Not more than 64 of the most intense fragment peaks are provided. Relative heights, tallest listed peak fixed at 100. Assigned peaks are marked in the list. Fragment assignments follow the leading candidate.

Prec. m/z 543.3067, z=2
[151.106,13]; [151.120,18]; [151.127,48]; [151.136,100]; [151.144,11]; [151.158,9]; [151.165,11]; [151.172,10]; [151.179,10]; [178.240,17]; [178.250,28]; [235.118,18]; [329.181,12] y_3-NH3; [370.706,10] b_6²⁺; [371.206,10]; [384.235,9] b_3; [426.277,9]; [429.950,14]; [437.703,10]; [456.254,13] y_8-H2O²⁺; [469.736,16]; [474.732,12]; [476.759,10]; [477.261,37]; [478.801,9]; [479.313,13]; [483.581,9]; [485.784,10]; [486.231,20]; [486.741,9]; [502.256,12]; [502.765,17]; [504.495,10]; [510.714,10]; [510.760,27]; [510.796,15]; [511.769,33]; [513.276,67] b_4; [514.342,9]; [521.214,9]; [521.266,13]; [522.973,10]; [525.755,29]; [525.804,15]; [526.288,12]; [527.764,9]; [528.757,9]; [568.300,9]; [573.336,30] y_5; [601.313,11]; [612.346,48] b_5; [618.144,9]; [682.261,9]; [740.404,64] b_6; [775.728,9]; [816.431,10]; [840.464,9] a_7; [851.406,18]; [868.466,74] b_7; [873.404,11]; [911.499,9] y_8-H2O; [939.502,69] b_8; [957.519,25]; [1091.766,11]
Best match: RINEVQQAK - 0.99
PTMs: none | Chemical formula: C45H80N16O15 | Precursor mass error: -0.1 ppm | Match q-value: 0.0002 | Protein: Synaptonemal complex central element protein 1 (SYCE1, Q8N0S2) | Residues: 59-67 | Taxon: Homo sapiens | Precursor neutral mass: 1084.599 Da

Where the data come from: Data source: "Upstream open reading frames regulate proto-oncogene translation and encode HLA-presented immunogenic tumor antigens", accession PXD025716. The sample is from Homo sapiens. Proteolytic digestion was not part of the sample preparation. The method of fragmentation was CID.